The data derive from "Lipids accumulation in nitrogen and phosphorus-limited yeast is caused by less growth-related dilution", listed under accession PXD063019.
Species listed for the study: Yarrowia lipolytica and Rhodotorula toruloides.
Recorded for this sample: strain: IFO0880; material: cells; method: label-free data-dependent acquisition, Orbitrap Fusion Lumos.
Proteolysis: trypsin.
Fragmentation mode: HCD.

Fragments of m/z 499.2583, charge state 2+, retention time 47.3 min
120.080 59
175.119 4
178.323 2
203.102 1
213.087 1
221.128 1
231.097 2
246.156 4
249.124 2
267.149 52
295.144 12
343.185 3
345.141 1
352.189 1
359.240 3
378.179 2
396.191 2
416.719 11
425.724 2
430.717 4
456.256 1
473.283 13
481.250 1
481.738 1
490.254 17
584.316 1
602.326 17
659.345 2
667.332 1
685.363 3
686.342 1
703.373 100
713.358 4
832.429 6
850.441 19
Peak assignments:
ion	m/z
imm. F	120.080
y1	175.119
int TE-CO	203.102
int TE-H2O	213.087
int FT-CO	221.128
int TE	231.097
y2	246.156
int FT	249.124
a2	267.149
b2	295.144
y6-H2O 2+	343.185
int TEN	345.141
y6 2+	352.189
y3	359.240
b3-H2O	378.179
b3	396.191
y7-H2O 2+	416.719
y7 2+	425.724
y4-NH3	456.256
y4	473.283
parent-H2O 2+	490.254
y5-H2O	584.316
y5	602.326
y6-H2O	685.363
y6-NH3	686.342
y6	703.373
y7-H2O	832.429
y7	850.441
Possible sequences: {"FFTENIAR": "confident"}
Chemical formula: C46H68N12O13
Monoisotopic mass: 996.5029 Da
Share of listed intensity explained: 96%
Cleavages seen: 7 of 7
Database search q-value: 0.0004
Measured neutral mass: 996.502 Da
Cleavage: one end was not made by the enzyme
Order not fixed by the main ion series: none